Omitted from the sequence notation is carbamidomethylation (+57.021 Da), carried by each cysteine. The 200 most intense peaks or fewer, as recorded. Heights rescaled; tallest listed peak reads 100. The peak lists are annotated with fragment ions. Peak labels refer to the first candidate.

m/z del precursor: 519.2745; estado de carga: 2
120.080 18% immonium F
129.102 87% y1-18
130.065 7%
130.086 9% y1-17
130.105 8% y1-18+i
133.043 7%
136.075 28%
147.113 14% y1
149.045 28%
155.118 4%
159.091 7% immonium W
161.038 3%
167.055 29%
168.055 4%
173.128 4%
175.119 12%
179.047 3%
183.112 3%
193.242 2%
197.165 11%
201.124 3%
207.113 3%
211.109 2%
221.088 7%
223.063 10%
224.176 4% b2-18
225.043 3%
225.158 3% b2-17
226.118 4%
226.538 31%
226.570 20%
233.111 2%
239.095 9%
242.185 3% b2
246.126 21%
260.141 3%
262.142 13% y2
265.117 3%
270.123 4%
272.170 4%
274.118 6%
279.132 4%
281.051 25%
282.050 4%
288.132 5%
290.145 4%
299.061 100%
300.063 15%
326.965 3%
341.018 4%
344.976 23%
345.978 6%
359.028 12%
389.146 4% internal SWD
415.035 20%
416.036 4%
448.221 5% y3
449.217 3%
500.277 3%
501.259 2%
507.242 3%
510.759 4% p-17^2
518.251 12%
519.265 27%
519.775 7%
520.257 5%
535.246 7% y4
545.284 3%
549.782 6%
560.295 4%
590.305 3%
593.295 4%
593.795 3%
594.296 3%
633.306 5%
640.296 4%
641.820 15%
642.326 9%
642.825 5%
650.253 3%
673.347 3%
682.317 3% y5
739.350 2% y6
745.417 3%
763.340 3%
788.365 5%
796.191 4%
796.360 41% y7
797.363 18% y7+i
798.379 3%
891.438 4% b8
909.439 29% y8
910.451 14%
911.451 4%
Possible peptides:
  KLGGFSWDK - very high
Precursor mass error: +0.3 ppm; Matched intensity: 30%; Species: Fervidobacterium changbaicum; Neutral mass: 1036.534 Da; Cleavage: one end was not made by the enzyme; Order not fixed by the main ion series: none

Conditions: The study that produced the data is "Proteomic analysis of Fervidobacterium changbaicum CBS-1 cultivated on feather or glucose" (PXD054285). The material is from Fervidobacterium changbaicum. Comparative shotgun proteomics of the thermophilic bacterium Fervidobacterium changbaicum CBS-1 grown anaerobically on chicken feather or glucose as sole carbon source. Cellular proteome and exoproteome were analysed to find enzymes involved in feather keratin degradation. Experimental condition: strain: CBS-1; genome: CP026721. The enzyme used for digestion was trypsin. Mass spectrometer used: Orbitrap Exploris 480.